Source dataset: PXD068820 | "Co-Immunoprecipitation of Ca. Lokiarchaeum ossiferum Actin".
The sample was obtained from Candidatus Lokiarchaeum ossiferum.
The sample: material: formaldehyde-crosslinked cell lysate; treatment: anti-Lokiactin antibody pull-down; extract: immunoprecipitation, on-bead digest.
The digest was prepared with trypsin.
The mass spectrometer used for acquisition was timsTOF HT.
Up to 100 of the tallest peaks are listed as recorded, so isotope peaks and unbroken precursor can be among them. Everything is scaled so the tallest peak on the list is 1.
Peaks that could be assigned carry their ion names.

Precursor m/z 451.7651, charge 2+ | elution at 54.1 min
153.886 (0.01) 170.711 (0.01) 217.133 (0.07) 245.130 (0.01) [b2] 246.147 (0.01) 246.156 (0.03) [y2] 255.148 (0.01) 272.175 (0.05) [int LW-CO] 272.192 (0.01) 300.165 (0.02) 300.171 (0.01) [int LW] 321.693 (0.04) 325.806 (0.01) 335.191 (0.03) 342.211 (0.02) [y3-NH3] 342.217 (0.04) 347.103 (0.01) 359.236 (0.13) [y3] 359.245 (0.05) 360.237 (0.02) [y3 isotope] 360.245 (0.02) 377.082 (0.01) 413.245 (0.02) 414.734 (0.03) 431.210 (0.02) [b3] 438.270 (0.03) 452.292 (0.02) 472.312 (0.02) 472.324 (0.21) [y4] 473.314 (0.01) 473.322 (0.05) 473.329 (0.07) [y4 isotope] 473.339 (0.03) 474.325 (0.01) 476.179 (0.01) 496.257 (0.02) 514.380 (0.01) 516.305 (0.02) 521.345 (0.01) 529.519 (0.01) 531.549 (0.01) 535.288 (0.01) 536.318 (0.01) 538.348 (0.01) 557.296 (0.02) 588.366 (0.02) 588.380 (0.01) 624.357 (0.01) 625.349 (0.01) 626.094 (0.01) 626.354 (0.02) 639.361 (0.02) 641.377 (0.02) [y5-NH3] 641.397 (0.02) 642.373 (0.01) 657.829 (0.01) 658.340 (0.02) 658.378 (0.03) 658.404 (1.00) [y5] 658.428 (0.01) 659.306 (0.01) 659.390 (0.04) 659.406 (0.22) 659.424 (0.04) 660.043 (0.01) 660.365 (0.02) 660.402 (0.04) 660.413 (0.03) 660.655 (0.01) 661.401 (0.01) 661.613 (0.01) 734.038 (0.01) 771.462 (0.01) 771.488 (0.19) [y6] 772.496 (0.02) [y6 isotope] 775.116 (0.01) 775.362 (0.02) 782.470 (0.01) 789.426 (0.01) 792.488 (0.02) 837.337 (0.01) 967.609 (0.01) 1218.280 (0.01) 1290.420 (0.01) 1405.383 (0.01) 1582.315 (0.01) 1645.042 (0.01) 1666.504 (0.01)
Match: MLWILAR (confident)
Elemental formula: C43H71N11O8S | Monoisotopic mass: 901.5208 Da | Mass error: -5.7 ppm | Matched intensity: 57% | Bonds covered: 5 of 6 | From protein: Small ribosomal subunit protein uS2 (rps2, A0ABY6I038) | Position in protein: 199-205 | Taxon: Candidatus Lokiarchaeum | Residues the ladder does not order: A6-R7